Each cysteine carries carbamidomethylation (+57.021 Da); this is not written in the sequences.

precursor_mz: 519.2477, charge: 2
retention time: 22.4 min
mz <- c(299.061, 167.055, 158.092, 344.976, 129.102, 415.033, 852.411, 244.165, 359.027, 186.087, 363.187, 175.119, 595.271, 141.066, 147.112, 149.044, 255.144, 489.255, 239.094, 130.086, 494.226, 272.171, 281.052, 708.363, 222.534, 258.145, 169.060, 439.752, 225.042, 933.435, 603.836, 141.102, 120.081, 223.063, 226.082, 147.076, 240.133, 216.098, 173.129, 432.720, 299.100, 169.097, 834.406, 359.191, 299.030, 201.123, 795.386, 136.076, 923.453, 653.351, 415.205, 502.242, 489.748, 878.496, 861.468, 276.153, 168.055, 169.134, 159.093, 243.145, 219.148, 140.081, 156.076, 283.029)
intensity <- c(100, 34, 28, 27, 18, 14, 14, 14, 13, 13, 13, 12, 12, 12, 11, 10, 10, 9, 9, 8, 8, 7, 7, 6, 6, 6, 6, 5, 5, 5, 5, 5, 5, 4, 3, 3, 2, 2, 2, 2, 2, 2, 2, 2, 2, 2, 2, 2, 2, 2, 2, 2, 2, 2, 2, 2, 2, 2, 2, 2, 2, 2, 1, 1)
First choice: NAGSLTMSEK (confidence 0.99)
Mods: none | Formula: C41H72N12O17S | Theoretical neutral mass: 1036.4859 Da | Error: -4.9 ppm | Cleavages seen: 9 of 9 | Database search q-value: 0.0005 | Taxon: Mus musculus | Termini: one end was not made by the enzyme | Stretches of unproven order: none
Peak identities:
- 129.102: y_1-H2O
- 130.086: y_1-NH3
- 147.112: y_1
- 158.092: a_2
- 169.060: b_2-NH3
- 186.087: b_2
- 216.098: internal-AGS
- 226.082: b_3-NH3
- 258.145: y_2-H2O
- 276.153: y_2
- 359.191: internal-GSLT
- 363.187: y_3
- 494.226: y_4
- 595.271: y_5
- 708.363: y_6
- 795.386: y_7
- 834.406: y_8-H2O
- 852.411: y_8
- 923.453: y_9

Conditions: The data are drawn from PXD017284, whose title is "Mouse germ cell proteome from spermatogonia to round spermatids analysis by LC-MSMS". Derived from Mus musculus. Sample details: material: male germ cells; fraction: fraction 5. Protein cleavage by trypsin. Acquired on Q Exactive HF with HCD.